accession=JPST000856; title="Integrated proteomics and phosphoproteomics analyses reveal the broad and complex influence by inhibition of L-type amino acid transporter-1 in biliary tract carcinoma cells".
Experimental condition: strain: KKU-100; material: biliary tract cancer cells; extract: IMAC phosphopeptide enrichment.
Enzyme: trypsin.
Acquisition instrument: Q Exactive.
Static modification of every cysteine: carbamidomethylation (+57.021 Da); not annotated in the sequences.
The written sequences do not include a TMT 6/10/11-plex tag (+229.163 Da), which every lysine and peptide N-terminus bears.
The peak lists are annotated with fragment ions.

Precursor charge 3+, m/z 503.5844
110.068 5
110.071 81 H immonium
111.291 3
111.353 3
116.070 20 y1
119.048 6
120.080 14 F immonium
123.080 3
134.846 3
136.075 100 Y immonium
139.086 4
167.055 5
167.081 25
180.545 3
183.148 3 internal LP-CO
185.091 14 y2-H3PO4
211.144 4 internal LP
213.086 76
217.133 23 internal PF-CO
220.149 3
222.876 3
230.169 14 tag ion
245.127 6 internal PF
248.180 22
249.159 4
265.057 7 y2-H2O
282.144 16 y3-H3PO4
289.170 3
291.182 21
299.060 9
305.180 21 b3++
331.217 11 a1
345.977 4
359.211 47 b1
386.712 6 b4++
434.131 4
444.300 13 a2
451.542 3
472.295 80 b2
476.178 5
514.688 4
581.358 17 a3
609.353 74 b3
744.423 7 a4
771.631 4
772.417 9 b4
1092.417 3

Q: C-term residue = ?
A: It is proline (P).

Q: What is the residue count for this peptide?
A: 10 residues long.

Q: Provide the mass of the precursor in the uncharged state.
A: Taking the proton mass 1.00728 off the m/z and then multiplying by 3 gives 1507.731 Da.

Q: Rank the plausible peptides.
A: ELHYLPFPS(+79.97)P (high)